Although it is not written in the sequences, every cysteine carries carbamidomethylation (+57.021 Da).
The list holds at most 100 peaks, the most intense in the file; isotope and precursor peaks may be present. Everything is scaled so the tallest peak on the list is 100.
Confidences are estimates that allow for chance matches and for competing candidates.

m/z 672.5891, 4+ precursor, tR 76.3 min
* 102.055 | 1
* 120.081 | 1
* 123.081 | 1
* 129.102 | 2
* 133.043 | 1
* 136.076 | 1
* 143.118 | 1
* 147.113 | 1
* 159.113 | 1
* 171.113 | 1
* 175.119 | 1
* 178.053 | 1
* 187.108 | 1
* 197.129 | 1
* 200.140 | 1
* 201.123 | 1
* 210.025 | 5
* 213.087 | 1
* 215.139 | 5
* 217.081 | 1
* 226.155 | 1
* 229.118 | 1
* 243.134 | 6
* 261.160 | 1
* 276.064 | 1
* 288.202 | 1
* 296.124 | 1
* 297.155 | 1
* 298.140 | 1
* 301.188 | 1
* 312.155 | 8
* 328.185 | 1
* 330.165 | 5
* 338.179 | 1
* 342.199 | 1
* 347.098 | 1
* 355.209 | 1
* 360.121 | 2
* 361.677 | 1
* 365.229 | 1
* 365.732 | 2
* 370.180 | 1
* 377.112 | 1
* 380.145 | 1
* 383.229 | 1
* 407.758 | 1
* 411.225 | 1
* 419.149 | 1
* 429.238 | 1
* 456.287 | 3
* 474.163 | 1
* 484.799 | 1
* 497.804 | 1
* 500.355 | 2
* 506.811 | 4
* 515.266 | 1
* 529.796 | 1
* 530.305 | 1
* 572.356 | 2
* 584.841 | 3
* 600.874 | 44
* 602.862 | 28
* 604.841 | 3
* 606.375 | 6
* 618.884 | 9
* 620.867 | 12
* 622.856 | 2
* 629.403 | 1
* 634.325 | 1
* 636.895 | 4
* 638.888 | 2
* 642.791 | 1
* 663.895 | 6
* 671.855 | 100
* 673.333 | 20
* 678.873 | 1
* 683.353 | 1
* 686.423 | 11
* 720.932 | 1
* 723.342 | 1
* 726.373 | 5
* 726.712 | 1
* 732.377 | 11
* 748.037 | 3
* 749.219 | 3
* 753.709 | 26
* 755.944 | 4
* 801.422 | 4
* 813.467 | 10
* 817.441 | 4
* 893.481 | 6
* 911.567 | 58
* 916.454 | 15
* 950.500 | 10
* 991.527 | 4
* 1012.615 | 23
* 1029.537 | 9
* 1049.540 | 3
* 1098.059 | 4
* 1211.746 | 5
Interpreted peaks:
y_8: 911.567
y_20³⁺: 753.709
y_9: 1012.615
y_6: 686.423
y_15²⁺: 813.467
y_17²⁺: 950.500
b_3-H2O: 312.155
y_11²⁺: 606.375
y_12²⁺: 663.895
y_16²⁺: 893.481
b_2: 243.134
a_2: 215.139
y_11: 1211.746
b_3: 330.165
y_14²⁺: 755.944
y_9²⁺: 506.811
y_8²⁺: 456.287
internal PDM(ox)NCD: 749.219
y_4: 500.355
internal PDM(ox): 360.121
y_1: 175.119
internal DM(ox)N: 377.112
y_5: 629.403
internal PD: 213.087
internal SV-CO: 159.113
internal PDM(ox)N: 474.163
y_9-H2O²⁺: 497.804
internal LD: 229.118
b_4-H2O: 411.225
internal ES: 217.081
internal AK: 200.140
internal PK: 226.155
internal LD-CO: 201.123
y_7²⁺: 407.758
b_4: 429.238
internal SV: 187.108
immonium E: 102.055
internal CD: 276.064
internal AKT: 301.188
internal VP: 197.129
immonium C(cam): 133.043
y_2: 288.202
Peptide: LESVPDM(ox)NCDALDAKTPKGEVLIR - 0.99
Modified residues: oxidation on M7
Elemental formula: C113H191N31O40S2
Error: -1.2 ppm
Cleavages seen: 17 of 23
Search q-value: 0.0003
From protein: Long-chain-fatty-acid--CoA ligase (CHLRE_13g566650v5, A0A2K3CZB0)
Residues: 453-476
Observed mass: 2686.327 Da

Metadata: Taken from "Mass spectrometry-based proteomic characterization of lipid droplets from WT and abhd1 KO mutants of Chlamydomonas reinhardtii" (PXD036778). Biological source: Chlamydomonas reinhardtii. Lipid droplets isolated by sucrose gradient flotation from French-press lysed N-starved cells, detergent and salt washed, trypsin digested, nanoLC-MS/MS on Q Exactive HF, label-free. Experimental condition: material: isolated lipid droplets; treatment: nitrogen starvation; genotype: wild type. Digestion: trypsin. MS/MS acquired on Q Exactive HF.